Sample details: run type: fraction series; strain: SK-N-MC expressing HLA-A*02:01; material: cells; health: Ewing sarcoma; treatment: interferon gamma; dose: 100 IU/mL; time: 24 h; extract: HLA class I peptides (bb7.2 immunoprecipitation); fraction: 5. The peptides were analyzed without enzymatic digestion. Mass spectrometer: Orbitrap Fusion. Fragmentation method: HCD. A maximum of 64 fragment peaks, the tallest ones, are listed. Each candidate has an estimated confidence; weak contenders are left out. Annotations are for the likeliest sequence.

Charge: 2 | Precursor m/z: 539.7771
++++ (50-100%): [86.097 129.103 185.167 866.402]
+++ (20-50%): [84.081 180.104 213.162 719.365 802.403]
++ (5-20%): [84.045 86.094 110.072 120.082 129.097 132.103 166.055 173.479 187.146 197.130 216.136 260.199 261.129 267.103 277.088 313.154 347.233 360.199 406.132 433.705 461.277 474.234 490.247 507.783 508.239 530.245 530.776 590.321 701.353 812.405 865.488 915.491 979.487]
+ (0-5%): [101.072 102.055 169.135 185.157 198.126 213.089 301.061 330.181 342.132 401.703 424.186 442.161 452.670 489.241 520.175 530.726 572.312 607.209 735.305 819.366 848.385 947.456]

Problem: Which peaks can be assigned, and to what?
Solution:
866.40 y(7)
86.10 imm(L/I)
185.17 a(2)
719.37 y(6)
84.08 imm(K-NH3)
213.16 b(2)
802.40 y(7)-CH4SO
490.25 y(8) 2+
433.71 y(7) 2+
474.23 b(8) 2+
216.14 SK internal
979.49 y(8)
260.20 y(2)
590.32 y(5)
530.78 p-H2O 2+
132.10 y(1)
347.23 y(3)
261.13 LM(ox) internal
461.28 y(4)
277.09 M(ox)E internal
406.13 M(ox)EE internal
507.78 p-CH4SO 2+
360.20 b(3)
84.05 imm(E-H2O)
701.35 y(6)-H2O
915.49 y(8)-CH4SO
489.24 b(4)
102.06 imm(E)
198.13 SK-H2O internal
819.37 b(7)
330.18 NSK internal
848.39 y(7)-H2O
572.31 y(5)-H2O
947.46 b(8)
520.18 M(ox)EEN internal
401.70 y(7)-CH4SO 2+

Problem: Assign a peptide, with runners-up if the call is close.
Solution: VLM(ox)EENSKL
P(correct): 0.99

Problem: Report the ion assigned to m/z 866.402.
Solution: Ion y(7) is the peak at m/z 866.402: the last 7 residues (MEENSKL), charge 1+.